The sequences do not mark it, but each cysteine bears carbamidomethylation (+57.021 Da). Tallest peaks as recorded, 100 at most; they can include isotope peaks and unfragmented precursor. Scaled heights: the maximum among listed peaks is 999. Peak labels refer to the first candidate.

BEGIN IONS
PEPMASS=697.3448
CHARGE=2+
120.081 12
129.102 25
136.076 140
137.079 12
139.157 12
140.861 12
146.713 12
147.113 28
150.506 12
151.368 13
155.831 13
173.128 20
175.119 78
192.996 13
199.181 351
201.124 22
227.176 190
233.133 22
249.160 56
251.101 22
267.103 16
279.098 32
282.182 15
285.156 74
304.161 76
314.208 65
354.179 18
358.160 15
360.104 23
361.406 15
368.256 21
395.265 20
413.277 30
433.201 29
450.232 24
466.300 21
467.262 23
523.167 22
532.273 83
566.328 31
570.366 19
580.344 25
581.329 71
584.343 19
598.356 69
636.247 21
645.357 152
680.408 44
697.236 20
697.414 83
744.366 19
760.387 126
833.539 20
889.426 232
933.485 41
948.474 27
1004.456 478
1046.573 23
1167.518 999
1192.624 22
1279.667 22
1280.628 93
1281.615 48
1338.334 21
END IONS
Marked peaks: 175.119 y1 +R, 304.161 y2 +E, 433.201 y3 +E, 532.273 y4 +V, 645.357 y5 +I, 760.387 y6 +D, 889.426 y7 +E, 1004.456 y8 +D, 1167.518 y9 +Y, 227.176 b2 +LL, 199.181 a2, 251.101 internal-YD-CO, 279.098 internal-YD, 358.160 internal-EDI, 360.104 internal-DED, 523.167 internal-YDED, 136.076 Y immonium, 137.079 Y immonium isotope
Suggested sequence: LLYDEDIVEER (almost certain)
Modifications: none; Chemical formula: C61H96N14O23; Monoisotopic mass: 1392.6773 Da; Matched intensity: 69%; Cleavages seen: 9 of 10; Protein's organism: Trichoplusia ni; Residues whose order the peaks leave open: none

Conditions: Species listed for the study: Spodoptera frugiperda and Trichoplusia ni. Sample conditions: strain: High Five; material: cells; extract: tryptic peptides, high pH reversed-phase prefractionated; method: MaxQuant Andromeda peak list, HCD FTMS. Digestion was done with trypsin. Multiply charged fragments may be listed at their singly charged m/z, since the data were charge-deconvoluted.